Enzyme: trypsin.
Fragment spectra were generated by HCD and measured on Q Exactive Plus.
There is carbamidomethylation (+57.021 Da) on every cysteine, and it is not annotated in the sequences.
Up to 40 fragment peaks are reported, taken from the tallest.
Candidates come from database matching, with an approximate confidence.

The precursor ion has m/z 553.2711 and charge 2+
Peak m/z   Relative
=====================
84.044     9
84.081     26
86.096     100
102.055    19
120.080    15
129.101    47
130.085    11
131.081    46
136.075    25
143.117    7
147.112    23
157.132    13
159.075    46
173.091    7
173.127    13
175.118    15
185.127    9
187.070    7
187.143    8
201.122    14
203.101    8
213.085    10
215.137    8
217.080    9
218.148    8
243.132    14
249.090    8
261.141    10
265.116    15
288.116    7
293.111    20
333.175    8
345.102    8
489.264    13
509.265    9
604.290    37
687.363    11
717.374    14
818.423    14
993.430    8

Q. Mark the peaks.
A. 147.112 y1+, 489.264 y4+, 604.290 y5+, 717.374 y6+, 818.423 y7+, 159.075 b2+, 288.116 b3+, 129.101 y1-H2O+, 130.085 y1-NH3+, 131.081 a2+, 187.143 internal TL-CO, 215.137 internal TL, 345.102 internal DDN, 84.044 imm E-H2O, 84.081 imm K-NH3, 86.096 imm L/I, 102.055 imm E

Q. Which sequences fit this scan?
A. SAETLDDNIK (99%)

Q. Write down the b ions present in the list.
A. b2 and b3.

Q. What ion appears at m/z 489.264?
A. That's y4+ at m/z 489.264, in other words the last 4 residues (DNIK), charge 1+.

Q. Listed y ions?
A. y1, y4, y5, y6 and y7.